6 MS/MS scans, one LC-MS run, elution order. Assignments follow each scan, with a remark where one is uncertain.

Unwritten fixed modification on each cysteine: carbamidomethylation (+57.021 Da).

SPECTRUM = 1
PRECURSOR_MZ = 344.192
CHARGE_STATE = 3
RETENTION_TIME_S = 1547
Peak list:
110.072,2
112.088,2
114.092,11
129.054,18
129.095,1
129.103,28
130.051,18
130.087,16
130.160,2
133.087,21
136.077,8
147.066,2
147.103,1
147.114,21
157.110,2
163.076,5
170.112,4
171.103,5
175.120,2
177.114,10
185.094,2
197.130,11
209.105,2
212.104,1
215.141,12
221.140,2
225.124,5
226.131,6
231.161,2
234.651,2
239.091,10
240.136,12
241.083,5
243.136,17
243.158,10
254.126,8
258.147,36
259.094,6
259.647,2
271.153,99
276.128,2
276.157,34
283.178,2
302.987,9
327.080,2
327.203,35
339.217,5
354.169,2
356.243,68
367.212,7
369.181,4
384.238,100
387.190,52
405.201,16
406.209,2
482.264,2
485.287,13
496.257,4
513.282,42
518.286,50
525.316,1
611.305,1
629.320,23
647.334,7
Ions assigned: 112.088 = imm R-17 | 129.103 = y1-18 | 130.087 = y1-17 | 147.114 = y1 | 215.141 = internal-LE-28 | 225.124 = internal-LE-18 | 241.083 = internal-EE-18 | 243.136 = internal-LE | 243.158 = a2 | 254.126 = b2-17 | 258.147 = y2-18 | 259.094 = internal-EE | 259.647 = y4^2 | 271.153 = b2 | 276.157 = y2 | 356.243 = a3 | 367.212 = b3-17 | 384.238 = b3 | 387.190 = y3-18 | 405.201 = y3 | 485.287 = a4 | 496.257 = b4-17 | 513.282 = b4 | 518.286 = y4 | 629.320 = y5-18 | 647.334 = y5
Hits: {"RNLELEEK": 0.99}
PTMs: none; Elemental formula: C43H75N13O16; Organism: Homo sapiens; Order not shown by the fragments: R1-N2

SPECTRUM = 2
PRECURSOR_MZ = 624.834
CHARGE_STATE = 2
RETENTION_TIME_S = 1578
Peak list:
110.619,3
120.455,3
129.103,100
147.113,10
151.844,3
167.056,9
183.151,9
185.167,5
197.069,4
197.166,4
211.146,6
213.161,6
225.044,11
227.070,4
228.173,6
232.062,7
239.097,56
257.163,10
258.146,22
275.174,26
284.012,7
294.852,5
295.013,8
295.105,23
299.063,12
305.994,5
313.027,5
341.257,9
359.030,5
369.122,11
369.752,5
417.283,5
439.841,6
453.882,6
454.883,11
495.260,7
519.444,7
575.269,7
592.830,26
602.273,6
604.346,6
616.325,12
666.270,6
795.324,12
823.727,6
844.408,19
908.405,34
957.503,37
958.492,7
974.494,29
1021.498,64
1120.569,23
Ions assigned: 129.103 = y1-18 | 147.113 = y1 | 211.146 = b2-17 | 228.173 = b2 | 257.163 = y2-18 | 258.146 = y2-17 | 275.174 = y2 | 341.257 = b3 | 592.830 = p-64^2 | 616.325 = p-17^2 | 795.324 = y6 | 844.408 = y7-64 | 908.405 = y7 | 974.494 = b8 | 1021.498 = y8 | 1120.569 = y9
Hits: {"KVLLEM[Oxidation]EDQK": 0.99}
PTMs: oxidation on M6; Elemental formula: C53H93N13O19S; Organism: Homo sapiens; Order not shown by the fragments: E5-D8

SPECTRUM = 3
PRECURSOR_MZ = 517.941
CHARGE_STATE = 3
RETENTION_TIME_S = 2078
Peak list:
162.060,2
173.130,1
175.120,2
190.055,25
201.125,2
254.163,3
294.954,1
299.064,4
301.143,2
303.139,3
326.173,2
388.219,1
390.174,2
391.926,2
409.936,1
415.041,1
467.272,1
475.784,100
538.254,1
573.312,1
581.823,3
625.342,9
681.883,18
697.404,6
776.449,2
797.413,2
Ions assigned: 162.060 = a1 | 173.130 = internal-IS-28 | 175.120 = y1 | 190.055 = b1 | 201.125 = internal-IS | 254.163 = internal-PR | 303.139 = b2 | 326.173 = b3-64 | 388.219 = y11^3 | 390.174 = b3 | 467.272 = y9-17^2 | 475.784 = y9^2 | 538.254 = b5-64 | 573.312 = y11-17^2 | 581.823 = y11^2 | 625.342 = y12^2 | 681.883 = y13^2 | 697.404 = y7
Hits: {"[Acetyl]-M[Oxidation]ISPDPRPSPGLAR": 0.90}
PTMs: acetylation on the N-terminus and oxidation on M1; Elemental formula: C66H110N20O21S; Organism: Homo sapiens; Order not shown by the fragments: P4-D5, P6-R7, P8-A13

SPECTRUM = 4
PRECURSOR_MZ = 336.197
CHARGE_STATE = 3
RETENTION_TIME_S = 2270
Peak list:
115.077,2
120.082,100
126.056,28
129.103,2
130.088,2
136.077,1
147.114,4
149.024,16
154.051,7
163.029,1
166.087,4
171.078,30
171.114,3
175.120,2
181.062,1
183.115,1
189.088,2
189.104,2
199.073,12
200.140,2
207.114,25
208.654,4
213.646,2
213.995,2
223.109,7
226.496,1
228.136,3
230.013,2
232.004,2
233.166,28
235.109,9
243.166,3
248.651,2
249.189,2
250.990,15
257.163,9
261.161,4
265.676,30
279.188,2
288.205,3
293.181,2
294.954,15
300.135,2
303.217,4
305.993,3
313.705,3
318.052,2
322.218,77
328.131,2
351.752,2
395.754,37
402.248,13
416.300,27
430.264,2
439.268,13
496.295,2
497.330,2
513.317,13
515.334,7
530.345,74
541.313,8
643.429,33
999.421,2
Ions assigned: 120.082 = imm F | 129.103 = y1-18 | 130.088 = y1-17 | 147.114 = y1 | 189.088 = a2 | 199.073 = b2-18 | 200.140 = y3-17^2 | 207.114 = internal-SF-28 | 208.654 = y3^2 | 228.136 = internal-LN | 233.166 = internal-FL-28 | 235.109 = internal-SF | 257.163 = y4-17^2 | 261.161 = internal-FL | 265.676 = y4^2 | 293.181 = y7^3 | 303.217 = y2 | 313.705 = y5-17^2 | 322.218 = y5^2 | 395.754 = y6^2 | 416.300 = y3 | 430.264 = y7-18^2 | 439.268 = y7^2 | 513.317 = y4-17 | 530.345 = y4 | 643.429 = y5
Hits: {"ESFLNLRK": 0.99}
PTMs: none; Elemental formula: C45H75N13O13; Organism: Homo sapiens; Order not shown by the fragments: none

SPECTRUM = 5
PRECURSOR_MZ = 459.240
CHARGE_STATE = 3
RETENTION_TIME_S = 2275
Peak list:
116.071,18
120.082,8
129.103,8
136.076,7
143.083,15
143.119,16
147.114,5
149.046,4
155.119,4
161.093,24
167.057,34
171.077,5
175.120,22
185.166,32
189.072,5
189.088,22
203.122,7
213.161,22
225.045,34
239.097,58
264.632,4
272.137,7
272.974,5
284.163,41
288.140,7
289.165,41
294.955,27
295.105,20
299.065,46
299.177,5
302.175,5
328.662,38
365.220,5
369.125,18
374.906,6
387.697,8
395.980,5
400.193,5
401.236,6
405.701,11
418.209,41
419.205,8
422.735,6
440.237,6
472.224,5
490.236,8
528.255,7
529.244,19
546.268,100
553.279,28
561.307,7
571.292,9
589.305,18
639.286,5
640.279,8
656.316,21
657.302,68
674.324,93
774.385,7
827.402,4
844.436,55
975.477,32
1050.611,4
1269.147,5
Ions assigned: 161.093 = a2 | 171.077 = b2-18 | 175.120 = y1 | 185.166 = internal-LV-28 | 189.072 = internal-MG | 189.088 = b2 | 213.161 = internal-LV | 264.632 = y4-18^2 | 272.137 = y2-17 | 284.163 = b3-18 | 288.140 = internal-VMG | 289.165 = y2 | 302.175 = b3 | 328.662 = y5-18^2 | 400.193 = y3-18 | 418.209 = y3 | 528.255 = y4-18 | 529.244 = y4-17 | 546.268 = y4 | 571.292 = b6-18 | 589.305 = b6 | 656.316 = y5-18 | 657.302 = y5-17 | 674.324 = y5 | 827.402 = y7-17 | 844.436 = y7 | 975.477 = y8
Hits: {"STLVMGIQQENR": 0.99}
PTMs: none; Elemental formula: C56H98N18O20S; Organism: Homo sapiens; Order not shown by the fragments: S1-T2

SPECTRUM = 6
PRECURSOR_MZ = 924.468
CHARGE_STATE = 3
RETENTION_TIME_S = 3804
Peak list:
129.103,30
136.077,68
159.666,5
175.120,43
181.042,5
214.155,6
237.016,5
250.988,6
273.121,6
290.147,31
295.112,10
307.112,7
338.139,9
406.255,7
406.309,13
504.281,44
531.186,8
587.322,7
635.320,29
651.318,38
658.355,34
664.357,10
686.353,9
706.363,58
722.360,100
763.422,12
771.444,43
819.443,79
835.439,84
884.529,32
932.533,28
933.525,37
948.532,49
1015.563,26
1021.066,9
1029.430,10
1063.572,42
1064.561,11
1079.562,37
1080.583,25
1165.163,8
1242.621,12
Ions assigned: 136.077 = imm Y | 175.120 = y1 | 273.121 = y2-17 | 290.147 = y2 | 295.112 = internal-YM | 338.139 = internal-SSY | 504.281 = y4 | 635.320 = y5 | 686.353 = b12^2 | 706.363 = y6 | 819.443 = y7 | 932.533 = y8 | 933.525 = b8 | 1063.572 = y9
Hits: {"AVKYLQMVGM[Oxidation]YASSYMILAMTLDR": 0.45, "AVKYLQMVGMYASSYM[Oxidation]ILAMTLDR": 0.25, "AVKYLQMVGMYASSYMILAM[Oxidation]TLDR": 0.15, "none of these": 0.15}
Organism: Homo sapiens

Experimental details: The sample originates from Homo sapiens. The proteins were cleaved with trypsin. Method used for fragmentation: HCD.